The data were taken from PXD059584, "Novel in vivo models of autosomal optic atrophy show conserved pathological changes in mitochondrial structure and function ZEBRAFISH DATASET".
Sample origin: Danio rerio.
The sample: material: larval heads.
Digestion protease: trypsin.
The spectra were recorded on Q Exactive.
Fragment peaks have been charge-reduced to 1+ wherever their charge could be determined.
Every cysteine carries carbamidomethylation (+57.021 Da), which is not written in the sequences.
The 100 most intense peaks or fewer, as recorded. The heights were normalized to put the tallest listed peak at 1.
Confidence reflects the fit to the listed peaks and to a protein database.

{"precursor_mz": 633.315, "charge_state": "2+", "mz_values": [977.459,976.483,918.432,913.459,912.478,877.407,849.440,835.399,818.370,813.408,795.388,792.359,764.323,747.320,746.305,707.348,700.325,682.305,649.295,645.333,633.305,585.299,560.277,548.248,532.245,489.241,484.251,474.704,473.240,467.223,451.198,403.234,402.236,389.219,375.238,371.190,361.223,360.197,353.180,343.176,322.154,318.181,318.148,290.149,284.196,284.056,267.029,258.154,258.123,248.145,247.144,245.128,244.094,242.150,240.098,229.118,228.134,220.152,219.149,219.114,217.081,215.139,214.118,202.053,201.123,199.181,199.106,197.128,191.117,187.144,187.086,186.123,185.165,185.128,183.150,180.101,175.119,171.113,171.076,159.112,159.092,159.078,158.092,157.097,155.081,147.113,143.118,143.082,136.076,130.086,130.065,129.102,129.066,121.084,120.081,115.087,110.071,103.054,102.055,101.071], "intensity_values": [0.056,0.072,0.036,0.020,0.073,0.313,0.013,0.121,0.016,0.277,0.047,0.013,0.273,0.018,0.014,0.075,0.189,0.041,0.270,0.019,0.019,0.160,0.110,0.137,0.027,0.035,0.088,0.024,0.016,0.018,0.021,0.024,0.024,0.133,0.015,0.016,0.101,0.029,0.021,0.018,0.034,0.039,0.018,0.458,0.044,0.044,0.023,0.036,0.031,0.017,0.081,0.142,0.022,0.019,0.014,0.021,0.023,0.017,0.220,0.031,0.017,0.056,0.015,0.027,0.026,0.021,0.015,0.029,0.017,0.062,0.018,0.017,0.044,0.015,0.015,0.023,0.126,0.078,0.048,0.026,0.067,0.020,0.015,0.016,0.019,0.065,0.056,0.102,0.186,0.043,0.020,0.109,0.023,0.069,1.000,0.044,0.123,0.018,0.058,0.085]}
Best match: AAFVLDTPEM(+15.99)R (confident, 99%)
Calculated mass: 1264.6122 Da
Bonds covered: 9 of 10
Protein: Nebulin isoform X1 (neb, A0AC58GGB3)
Measured neutral mass: 1264.615 Da
Identified fragments: imm. E at 102.055; a2 at 115.087; imm. F at 120.081; imm. F M+1 at 121.084; b2 at 143.082; y1-NH3 at 158.092; internal TP-CO at 171.113; y1 at 175.119; internal AF-CO at 191.117; internal TP at 199.106; internal LD-CO at 201.123; internal DT at 217.081; internal AF at 219.114; internal FV-CO at 219.149; internal FV-CO M+1 at 220.152; internal LD at 229.118; internal FV at 247.144; internal FV M+1 at 248.145; y2-CH4SO at 258.154; b3 at 290.149; internal AFV at 318.181; y2 at 322.154; a4 at 361.223; b4 at 389.219; y3 at 451.198; y4-CH4SO at 484.251; y4 at 548.248; y5-CH4SO at 585.299; y5 at 649.295; y6-CH4SO at 700.325; y6-H2O at 746.305; y6 at 764.323; y7-CH4SO at 813.408; y7 at 877.407; y8-CH4SO at 912.478; y8 at 976.483